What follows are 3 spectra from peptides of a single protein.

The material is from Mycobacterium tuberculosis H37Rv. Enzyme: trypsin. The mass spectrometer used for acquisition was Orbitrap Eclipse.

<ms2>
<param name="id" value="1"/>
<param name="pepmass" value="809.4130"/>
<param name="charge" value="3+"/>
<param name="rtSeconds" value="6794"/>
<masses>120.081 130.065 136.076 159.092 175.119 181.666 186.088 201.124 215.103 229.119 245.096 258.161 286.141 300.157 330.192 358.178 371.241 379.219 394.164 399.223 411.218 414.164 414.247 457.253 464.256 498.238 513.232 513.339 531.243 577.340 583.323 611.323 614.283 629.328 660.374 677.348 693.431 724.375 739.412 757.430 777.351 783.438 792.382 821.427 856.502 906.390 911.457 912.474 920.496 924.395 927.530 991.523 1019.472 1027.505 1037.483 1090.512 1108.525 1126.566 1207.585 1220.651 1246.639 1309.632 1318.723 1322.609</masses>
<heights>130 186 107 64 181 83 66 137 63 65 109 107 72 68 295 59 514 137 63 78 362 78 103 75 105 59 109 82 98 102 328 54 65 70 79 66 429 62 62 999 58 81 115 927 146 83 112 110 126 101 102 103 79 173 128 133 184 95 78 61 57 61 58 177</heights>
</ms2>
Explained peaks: 464.256 -> y4 | 577.340 -> y5 +I | 724.375 -> y6 +M(ox) | 821.427 -> y7 +P | 411.218 -> y7²⁺ | 920.496 -> y8 +V | 991.523 -> y9 +A | 1318.723 -> y12 +VDL | 531.243 -> b6 | 924.395 -> b9 +TYE | 1037.483 -> b10 +L | 1108.525 -> b11 +A | 1207.585 -> b12 +V | 1322.609 -> b13 +D | 513.339 -> y5-CH4SO | 660.374 -> y6-CH4SO | 757.430 -> y7-CH4SO | 379.219 -> y7-CH4SO²⁺ | 856.502 -> y8-CH4SO | 927.530 -> y9-CH4SO | 414.164 -> b5-H2O | 513.232 -> b6-H2O | 614.283 -> b7-H2O | 777.351 -> b8-H2O | 906.390 -> b9-H2O | 1019.472 -> b10-H2O | 1090.512 -> b11-H2O | 286.141 -> internal-AVD | 300.157 -> internal-DLA | 358.178 -> internal-PM(ox)I | 394.164 -> internal-TYE | 399.223 -> internal-LAVD | 136.076 -> imm(Y)
Best hit: GSGTEVTYELAVDLAVPM(ox)IGM(ox)LK [99%]

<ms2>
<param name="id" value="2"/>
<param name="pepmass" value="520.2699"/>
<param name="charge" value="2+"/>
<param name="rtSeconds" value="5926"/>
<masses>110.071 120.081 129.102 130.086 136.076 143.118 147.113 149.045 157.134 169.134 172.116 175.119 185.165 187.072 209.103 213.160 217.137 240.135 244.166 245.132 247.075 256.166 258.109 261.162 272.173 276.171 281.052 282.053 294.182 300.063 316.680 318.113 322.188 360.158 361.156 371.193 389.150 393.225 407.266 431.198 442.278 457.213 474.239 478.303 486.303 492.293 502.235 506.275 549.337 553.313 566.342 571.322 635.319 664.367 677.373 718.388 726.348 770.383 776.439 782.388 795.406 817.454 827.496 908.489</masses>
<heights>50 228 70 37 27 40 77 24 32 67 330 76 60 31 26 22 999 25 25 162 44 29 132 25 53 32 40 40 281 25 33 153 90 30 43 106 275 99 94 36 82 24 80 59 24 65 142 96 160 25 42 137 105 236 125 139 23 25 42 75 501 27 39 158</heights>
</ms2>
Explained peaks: 147.113 -> y1 +K | 294.182 -> y2 +F | 407.266 -> y3 +I | 478.303 -> y4 +A | 549.337 -> y5 +A | 664.367 -> y6 +D | 795.406 -> y7 +M | 908.489 -> y8 +L | 245.132 -> b2 +ML | 129.102 -> y1-H2O | 130.086 -> y1-NH3 | 276.171 -> y2-H2O | 217.137 -> a2 | 187.072 -> internal-DA | 247.075 -> internal-MD | 256.166 -> internal-AAI | 258.109 -> internal-DAA | 261.162 -> internal-IF | 318.113 -> internal-MDA | 360.158 -> internal-LMD | 371.193 -> internal-DAAI | 389.150 -> internal-MDAA | 431.198 -> internal-LMDA | 120.081 -> imm(F)
Best hit: MLMDAAIFK [99%]

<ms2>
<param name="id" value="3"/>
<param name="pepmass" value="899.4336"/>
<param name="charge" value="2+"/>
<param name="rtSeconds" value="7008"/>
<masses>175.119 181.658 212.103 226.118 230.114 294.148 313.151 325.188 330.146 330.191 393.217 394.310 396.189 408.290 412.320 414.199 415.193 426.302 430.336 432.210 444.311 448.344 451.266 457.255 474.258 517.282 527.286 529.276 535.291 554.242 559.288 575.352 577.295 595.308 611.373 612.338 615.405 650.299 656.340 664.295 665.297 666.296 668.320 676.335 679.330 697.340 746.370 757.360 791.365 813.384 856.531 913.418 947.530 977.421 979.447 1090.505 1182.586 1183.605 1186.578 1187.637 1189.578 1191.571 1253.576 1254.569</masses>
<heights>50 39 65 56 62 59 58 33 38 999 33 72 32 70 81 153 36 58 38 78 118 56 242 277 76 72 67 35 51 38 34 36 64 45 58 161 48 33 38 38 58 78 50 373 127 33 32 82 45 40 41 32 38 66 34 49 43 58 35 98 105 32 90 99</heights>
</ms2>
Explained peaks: 294.148 -> y2 +M(ox)K | 393.217 -> y3 +V | 676.335 -> y6 +PGE | 791.365 -> y7 +D | 977.421 -> y9 +DA | 1090.505 -> y10 +I | 1253.576 -> y11 +Y | 432.210 -> b4 | 612.338 -> y6-CH4SO | 1189.578 -> y11-CH4SO | 313.151 -> b3-H2O | 414.199 -> b4-H2O | 527.286 -> b5-H2O | 1254.569 -> y11 isotope
Best hit: TTQTIYIDADPGEVM(ox)K [98%]

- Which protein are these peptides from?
  Conserved protein TB16.3 (TB16.3, O53519).

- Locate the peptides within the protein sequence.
  TTQTIYIDADPGEVMK (5-20), MLMDAAIFK (54-62), GSGTEVTYELAVDLAVPMIGMLK (101-123).

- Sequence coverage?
  They cover 48 of 144 residues (33%).